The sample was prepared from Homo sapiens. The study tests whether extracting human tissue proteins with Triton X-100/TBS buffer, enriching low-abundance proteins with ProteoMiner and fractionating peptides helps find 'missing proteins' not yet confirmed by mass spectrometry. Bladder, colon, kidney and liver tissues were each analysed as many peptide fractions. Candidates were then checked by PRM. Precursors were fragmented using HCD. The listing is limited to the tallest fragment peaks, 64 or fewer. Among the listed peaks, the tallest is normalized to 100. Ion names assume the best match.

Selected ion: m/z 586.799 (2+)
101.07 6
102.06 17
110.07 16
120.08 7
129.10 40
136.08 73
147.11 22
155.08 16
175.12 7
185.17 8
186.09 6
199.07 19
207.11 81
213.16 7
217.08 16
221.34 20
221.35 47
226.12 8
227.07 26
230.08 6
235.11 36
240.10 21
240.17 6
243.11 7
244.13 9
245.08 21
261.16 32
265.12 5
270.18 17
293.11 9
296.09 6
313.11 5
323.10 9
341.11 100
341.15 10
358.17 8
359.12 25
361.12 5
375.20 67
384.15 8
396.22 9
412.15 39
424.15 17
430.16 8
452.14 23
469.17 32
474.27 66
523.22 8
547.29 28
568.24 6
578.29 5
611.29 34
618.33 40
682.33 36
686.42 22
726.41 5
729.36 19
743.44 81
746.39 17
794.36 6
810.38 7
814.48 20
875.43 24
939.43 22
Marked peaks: 147.11 (y1+ +K), 261.16 (y2+ +N), 375.20 (y3+ +N), 474.27 (y4+ +V), 686.42 (y6+ +VI), 743.44 (y7+ +G), 814.48 (y8+ +A), 245.08 (b2+ +ED), 359.12 (b3+ +N), 430.16 (b4+ +A), 129.10 (y1-H2O+), 244.13 (y2-NH3+), 358.17 (y3-NH3+), 726.41 (y7-NH3+), 227.07 (b2-H2O+), 341.11 (b3-H2O+), 412.15 (b4-H2O+), 469.17 (b5-H2O+), 568.24 (b6-H2O+), 102.06 (a1+), 217.08 (a2+), 578.29 (parent-NH3++), 185.17 (internal VI-CO), 186.09 (internal NA), 213.16 (internal VI), 230.08 (internal DN), 243.11 (internal NAG), 270.18 (internal GVI)
Rank 1: EDNAGVIVNNK
Conf.: 99%
Molecular formula: C48H81N15O19 | Bond coverage: 8 of 10 | Taxon: Homo sapiens | Observed mass: 1171.583 Da